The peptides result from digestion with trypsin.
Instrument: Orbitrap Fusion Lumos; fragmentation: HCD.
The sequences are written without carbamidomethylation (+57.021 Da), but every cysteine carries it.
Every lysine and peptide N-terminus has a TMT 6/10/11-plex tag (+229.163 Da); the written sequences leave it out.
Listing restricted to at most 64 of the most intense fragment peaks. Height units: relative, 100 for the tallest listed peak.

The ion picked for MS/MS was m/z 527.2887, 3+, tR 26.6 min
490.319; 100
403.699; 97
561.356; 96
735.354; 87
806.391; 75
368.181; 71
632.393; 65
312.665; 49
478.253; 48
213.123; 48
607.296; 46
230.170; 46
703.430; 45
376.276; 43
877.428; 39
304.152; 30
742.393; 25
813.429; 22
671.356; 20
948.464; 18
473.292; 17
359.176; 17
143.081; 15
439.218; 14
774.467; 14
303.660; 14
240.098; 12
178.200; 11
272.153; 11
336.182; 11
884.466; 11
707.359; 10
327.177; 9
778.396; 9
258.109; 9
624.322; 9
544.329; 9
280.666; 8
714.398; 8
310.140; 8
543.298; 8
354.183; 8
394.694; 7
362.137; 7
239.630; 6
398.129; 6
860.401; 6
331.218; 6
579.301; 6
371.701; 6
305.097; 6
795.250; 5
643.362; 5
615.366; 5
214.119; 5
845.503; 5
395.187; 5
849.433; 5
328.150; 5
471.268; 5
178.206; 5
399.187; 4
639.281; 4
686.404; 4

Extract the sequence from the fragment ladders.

The precursor's neutral mass is 1578.844 Da, given m/z 527.2887 and charge 3+.

Stepping through the y ions from the C-terminus, beginning from water plus a proton (19.018):
y1 376.276: +357.258 = K(+229.16)
y2 490.319: +114.043 = N
y3 561.356: +71.037 = A
y4 632.393: +71.037 = A
y5 703.430: +71.037 = A
y6 774.467: +71.037 = A
y7 845.503: +71.036 = A
Subtracting the last y ion from MH+: 734.35 = a gap of unknown composition

b-ion ladder, read starting at the N-terminus, from a single proton (1.007):
b1 331.218: +330.211 = T with the terminal +229.16
b2 478.253: +147.035 = M(+15.99)
b3 607.296: +129.043 = E
b4 735.354: +128.058 = Q
b5 806.391: +71.037 = A
b6 877.428: +71.037 = A
b7 948.464: +71.036 = A

The matched peptide is TM(ox)EQAAAAANK, calculated mass 1578.844 Da.

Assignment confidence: confident, 99%
Annotated peaks:
y2 490.319
y3 561.356
b4 735.354
b5 806.391
y4 632.393
b2 478.253
b3 607.296
tag ion 230.170
y5 703.430
y1 376.276
b6 877.428
b5-CH4SO 742.393
b6-CH4SO 813.429
b4-CH4SO 671.356
b7 948.464
y2-NH3 473.292
int. AA 143.081
y6 774.467
int. EQ-H2O 240.098
b7-CH4SO 884.466
a4 707.359
a5 778.396
int. EQ 258.109
y3-NH3 544.329
y9-NH3 2+ 543.298
b6-NH3 860.401
b1 331.218
a3 579.301
y4-NH3 615.366
int. AAA 214.119
y7 845.503
a6 849.433
y5-NH3 686.404